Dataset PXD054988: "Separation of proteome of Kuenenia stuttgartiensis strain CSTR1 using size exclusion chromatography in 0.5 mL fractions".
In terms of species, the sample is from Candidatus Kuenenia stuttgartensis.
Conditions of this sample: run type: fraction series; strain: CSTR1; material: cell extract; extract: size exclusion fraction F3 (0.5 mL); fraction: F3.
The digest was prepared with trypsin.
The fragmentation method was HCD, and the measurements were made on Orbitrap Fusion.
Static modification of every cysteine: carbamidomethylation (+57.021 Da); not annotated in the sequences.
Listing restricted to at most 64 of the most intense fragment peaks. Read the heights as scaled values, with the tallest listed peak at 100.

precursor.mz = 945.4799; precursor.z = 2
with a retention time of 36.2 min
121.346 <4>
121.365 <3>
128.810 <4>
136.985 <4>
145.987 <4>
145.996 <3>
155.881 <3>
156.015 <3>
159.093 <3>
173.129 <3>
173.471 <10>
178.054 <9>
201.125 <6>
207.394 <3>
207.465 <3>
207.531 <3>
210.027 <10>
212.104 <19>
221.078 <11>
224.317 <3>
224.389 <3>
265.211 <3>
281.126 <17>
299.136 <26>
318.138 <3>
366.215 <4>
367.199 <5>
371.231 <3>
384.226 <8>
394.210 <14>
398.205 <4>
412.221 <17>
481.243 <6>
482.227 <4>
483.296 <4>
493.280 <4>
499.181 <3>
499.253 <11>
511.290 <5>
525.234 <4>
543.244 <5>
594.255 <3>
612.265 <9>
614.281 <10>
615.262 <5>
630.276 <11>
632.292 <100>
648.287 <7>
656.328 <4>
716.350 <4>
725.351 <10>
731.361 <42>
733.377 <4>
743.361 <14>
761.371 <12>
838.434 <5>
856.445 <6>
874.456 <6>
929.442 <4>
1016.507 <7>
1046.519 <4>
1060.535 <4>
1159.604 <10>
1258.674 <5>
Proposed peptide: ISSTDGSLIWVVPNSLSD
Reliability: fairly high
Molecular formula: C83H132N20O30
Backbone bonds with an ion: 8 of 17
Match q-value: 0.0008
From protein: S-layer protein (KsCSTR_09970, A0A6G7GLF5)
Protein's organism: Kuenenia stuttgartiensis
Measured neutral mass: 1888.945 Da
Fragment ions:
632.292: y6
731.361: y7
299.136: internal-PNS
212.104: internal-PN
412.221: internal-PNSL
281.126: internal-PNS-H2O
743.361: b8-H2O
761.371: b8
630.276: b7-H2O
221.078: y2
499.253: internal-PNSLS
614.281: y6-H2O
1159.604: b11
648.287: b7
1016.507: y9
856.445: b9-H2O
201.125: b2
874.456: b9
1258.674: b12
543.244: b6-H2O
615.262: y6-NH3
1060.535: b10
398.205: internal-VPNS
733.377: a8
371.231: internal-GSLI
159.093: imm(W)
173.129: a2